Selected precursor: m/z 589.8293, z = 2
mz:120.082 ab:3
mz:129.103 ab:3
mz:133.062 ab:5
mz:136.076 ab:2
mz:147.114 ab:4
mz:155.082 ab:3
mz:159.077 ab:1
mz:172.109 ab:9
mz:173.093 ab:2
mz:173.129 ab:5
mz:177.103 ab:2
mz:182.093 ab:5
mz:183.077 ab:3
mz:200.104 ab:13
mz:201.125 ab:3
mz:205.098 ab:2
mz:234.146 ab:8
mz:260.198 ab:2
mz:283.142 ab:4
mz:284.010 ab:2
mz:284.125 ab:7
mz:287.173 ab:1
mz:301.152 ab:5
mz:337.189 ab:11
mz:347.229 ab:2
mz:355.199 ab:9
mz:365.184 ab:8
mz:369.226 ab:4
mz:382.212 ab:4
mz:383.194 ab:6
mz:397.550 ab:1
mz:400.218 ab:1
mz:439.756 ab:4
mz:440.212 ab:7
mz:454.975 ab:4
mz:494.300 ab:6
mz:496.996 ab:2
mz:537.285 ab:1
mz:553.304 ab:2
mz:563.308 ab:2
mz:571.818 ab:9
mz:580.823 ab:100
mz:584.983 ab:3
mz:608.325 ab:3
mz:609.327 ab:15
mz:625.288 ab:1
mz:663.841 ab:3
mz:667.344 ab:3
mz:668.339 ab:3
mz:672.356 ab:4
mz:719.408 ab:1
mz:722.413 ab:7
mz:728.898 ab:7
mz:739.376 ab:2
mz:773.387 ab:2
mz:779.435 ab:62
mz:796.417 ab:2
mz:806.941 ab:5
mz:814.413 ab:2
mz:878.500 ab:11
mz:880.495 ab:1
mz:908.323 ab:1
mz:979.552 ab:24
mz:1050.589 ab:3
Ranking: {"QATVGIDFLSK": 0.99}
Calculated monoisotopic mass: 1177.6343 Da
Precursor mass error: +8.3 ppm
Bond coverage: 10 of 10
Order not fixed by the main ion series: none
Identified fragments:
580.82  precursor-H2O²⁺
779.44  y7
979.55  y9
609.33  y5
200.10  b2
878.50  y8
172.11  a2
234.15  y2
284.13  b3-NH3
722.41  y6
440.21  b5-NH3
383.19  b4-NH3
494.30  y4
182.09  b2-H2O
173.13  internal TV-CO
301.15  b3
283.14  b3-H2O
147.11  y1
382.21  b4-H2O
439.76  y8²⁺
129.10  y1-H2O
667.34  b7-H2O
1050.59  y10
183.08  b2-NH3
201.13  internal TV
155.08  internal AT-H2O
120.08  imm F
553.30  b6-NH3
814.41  b8-H2O
347.23  y3
173.09  internal AT
400.22  b4

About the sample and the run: Material from Homo sapiens was analysed. Fragmentation: HCD.